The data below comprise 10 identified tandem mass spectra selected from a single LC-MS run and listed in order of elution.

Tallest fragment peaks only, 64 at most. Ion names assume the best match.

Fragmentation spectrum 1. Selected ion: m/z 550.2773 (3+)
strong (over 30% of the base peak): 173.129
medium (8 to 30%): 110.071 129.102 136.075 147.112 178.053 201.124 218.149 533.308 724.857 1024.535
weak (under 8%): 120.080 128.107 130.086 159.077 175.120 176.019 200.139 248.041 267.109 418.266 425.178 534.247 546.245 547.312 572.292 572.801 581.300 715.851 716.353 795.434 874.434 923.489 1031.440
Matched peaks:
147.112 y(1)
218.149 y(2)
418.266 y(4)
547.312 y(5)
795.434 y(7)
923.489 y(8)
1024.535 y(9)
581.300 y(10)(2+)
724.857 y(13)(2+)
201.124 b(2)
716.353 b(13)(2+)
129.102 y(1)-H2O
130.086 y(1)-NH3
200.139 y(2)-H2O
572.292 y(10)-H2O(2+)
715.851 y(13)-H2O(2+)
173.129 a(2)
159.077 internal-SA
267.109 internal-EH
425.178 internal-SAEH
110.071 immonium H
120.080 immonium F
Top candidate: TVSAEHTQTFESLAK
How sure: high, 99%
PTMs: none; Mass error: -0.2 ppm; Explained intensity: 79%; Bond coverage: 9 of 14; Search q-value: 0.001; Observed mass: 1647.810 Da

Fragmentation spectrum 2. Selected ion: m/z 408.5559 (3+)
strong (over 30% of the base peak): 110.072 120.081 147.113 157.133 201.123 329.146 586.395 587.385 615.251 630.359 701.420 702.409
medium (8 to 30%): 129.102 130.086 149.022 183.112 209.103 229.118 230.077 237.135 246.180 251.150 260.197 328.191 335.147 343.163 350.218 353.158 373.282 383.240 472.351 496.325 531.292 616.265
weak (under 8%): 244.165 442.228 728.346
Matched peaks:
147.113 y(1)
246.180 y(2)
383.240 y(3)
496.325 y(4)
209.103 b(2)
353.158 b(4)
615.251 b(6)
728.346 b(7)
129.102 y(1)-H2O
130.086 y(1)-NH3
335.147 b(4)-H2O
350.218 internal-IHV
110.072 immonium H
120.081 immonium F
Top candidate: HAGSFDIIHVK
How sure: high, 99%
PTMs: none; Mass error: +0.0 ppm; Explained intensity: 36%; Bond coverage: 7 of 10; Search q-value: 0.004; Observed mass: 1222.646 Da

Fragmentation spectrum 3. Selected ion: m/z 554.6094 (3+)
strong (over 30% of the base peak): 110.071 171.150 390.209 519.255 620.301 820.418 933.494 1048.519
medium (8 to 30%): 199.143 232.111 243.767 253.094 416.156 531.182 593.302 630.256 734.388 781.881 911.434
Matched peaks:
390.209 y(3)
519.255 y(4)
620.301 y(5)
820.418 y(7)
933.494 y(8)
1048.519 y(9)
593.302 y(10)(2+)
781.881 y(13)(2+)
199.143 b(2)
911.434 b(8)-H2O
171.150 a(2)
253.094 internal-HD
416.156 internal-DYH
531.182 internal-DYHD
110.071 immonium H
Top candidate: VVDYHDISITENTR
How sure: high, 99%
PTMs: none; Mass error: +0.4 ppm; Explained intensity: 92%; Bond coverage: 9 of 13; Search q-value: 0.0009; Observed mass: 1660.806 Da

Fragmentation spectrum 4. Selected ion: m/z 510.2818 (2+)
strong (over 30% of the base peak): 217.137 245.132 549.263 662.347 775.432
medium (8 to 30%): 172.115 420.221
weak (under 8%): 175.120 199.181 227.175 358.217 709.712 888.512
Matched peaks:
175.120 y(1)
420.221 y(4)
549.263 y(5)
662.347 y(6)
775.432 y(7)
888.512 y(8)
245.132 b(2)
358.217 b(3)
217.137 a(2)
199.181 internal-IL-CO
227.175 internal-IL
Top candidate: MILLETGSR
How sure: high, 99%
PTMs: none; Mass error: +0.9 ppm; Explained intensity: 92%; Bond coverage: 6 of 8; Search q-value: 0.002; Observed mass: 1018.549 Da

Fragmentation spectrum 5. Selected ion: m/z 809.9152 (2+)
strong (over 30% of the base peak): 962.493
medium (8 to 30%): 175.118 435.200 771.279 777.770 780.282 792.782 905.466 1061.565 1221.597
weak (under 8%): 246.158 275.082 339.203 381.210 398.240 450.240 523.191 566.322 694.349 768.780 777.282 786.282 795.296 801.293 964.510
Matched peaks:
175.118 y(1)
246.158 y(2)
905.466 y(9)
962.493 y(10)
1061.565 y(11)
1221.597 y(12)
398.240 b(4)
381.210 b(4)-NH3
275.082 internal-NC(cam)
Top candidate: LGLNC(cam)VGGTSATEIAR
How sure: fairly high, 90%
PTMs: carbamidomethylation on C5; Mass error: +0.9 ppm; Explained intensity: 60%; Bond coverage: 6 of 15; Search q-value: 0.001; Observed mass: 1617.816 Da

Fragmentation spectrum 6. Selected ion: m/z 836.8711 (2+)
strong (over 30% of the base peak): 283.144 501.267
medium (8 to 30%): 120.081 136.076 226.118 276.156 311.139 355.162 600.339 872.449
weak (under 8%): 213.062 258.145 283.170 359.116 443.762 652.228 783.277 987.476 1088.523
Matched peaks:
276.156 y(2)
501.267 y(4)
600.339 y(5)
311.139 b(2)
258.145 y(2)-H2O
987.476 y(8)-NH3
652.228 b(5)-NH3
783.277 b(6)-NH3
283.144 a(2)
226.118 internal-PQ
355.162 internal-PQE
120.081 immonium F
136.076 immonium Y
Top candidate: YFEDNMC(cam)LVPQEK
How sure: fairly high, 90%
PTMs: carbamidomethylation on C7; Mass error: +0.2 ppm; Explained intensity: 90%; Bond coverage: 4 of 12; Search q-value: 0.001; Observed mass: 1671.728 Da

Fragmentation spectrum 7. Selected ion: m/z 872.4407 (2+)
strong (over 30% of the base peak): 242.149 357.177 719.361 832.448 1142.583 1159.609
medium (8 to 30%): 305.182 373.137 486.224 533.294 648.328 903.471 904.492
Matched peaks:
305.182 y(3)
533.294 y(5)
648.328 y(6)
719.361 y(7)
832.448 y(8)
903.471 y(9)
1159.609 y(11)
242.149 b(2)
357.177 b(3)
486.224 b(4)
1142.583 y(11)-NH3
373.137 internal-QDE
Top candidate: IQDEVQQALADEVASK
How sure: high, 99%
PTMs: none; Mass error: -1.0 ppm; Explained intensity: 95%; Bond coverage: 10 of 15; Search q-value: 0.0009; Observed mass: 1742.867 Da

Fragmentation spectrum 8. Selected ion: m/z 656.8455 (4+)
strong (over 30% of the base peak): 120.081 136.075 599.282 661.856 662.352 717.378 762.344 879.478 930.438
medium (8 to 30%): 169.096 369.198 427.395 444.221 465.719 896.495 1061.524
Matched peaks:
369.198 y(3)
879.478 y(8)
661.856 y(12)(2+)
599.282 b(5)
762.344 b(6)
1061.524 b(9)
717.378 y(13)-NH3(2+)
930.438 b(8)-H2O
465.719 b(8)-H2O(2+)
169.096 internal-PA
444.221 internal-QPAF
120.081 immonium F
136.075 immonium Y
662.352 y(12)(2+) 13C
Top candidate: REPTDYVSLIQPAFQPSQVVGHR
How sure: fairly high, 90%
PTMs: none; Mass error: +0.8 ppm; Explained intensity: 94%; Bond coverage: 6 of 22; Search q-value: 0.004; Observed mass: 2623.353 Da

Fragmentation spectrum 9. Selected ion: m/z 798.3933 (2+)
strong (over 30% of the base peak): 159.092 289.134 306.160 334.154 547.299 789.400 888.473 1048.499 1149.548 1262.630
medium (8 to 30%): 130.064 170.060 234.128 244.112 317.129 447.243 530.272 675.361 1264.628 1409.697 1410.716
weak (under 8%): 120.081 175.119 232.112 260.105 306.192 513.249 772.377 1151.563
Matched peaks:
175.119 y(1)
547.299 y(4)
675.361 y(5)
789.400 y(6)
888.473 y(7)
1048.499 y(8)
1149.548 y(9)
1262.630 y(10)
1409.697 y(11)
334.154 b(2)
447.243 b(3)
772.377 y(6)-NH3
530.272 b(4)-H2O
306.160 a(2)
232.112 internal-C(cam)V-CO
260.105 internal-C(cam)V
120.081 immonium F
159.092 immonium W
Top candidate: WFLTC(cam)VNQPQFR
How sure: high, 99%
PTMs: carbamidomethylation on C5; Mass error: +0.4 ppm; Explained intensity: 82%; Bond coverage: 9 of 11; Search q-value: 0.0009; Observed mass: 1594.772 Da

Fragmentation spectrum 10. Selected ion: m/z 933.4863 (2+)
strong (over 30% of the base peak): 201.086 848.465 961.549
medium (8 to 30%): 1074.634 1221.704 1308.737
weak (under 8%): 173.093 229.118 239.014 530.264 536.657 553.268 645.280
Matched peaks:
848.465 y(7)
961.549 y(8)
1074.634 y(9)
1221.704 y(10)
1308.737 y(11)
201.086 b(2)
645.280 b(6)
173.093 a(2)
229.118 internal-LD
Top candidate: AELDESFILPVVNYTR
How sure: fairly high, 90%
PTMs: none; Mass error: +0.5 ppm; Explained intensity: 91%; Bond coverage: 6 of 15; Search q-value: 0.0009; Observed mass: 1864.958 Da

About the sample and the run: Experimental condition: organism: Medusavirus; material: purified virus particles; extract: whole virion proteins, tryptic digest; genome: AP018495. The digesting enzyme was trypsin. The mass spectrometer used for acquisition was Q Exactive Plus.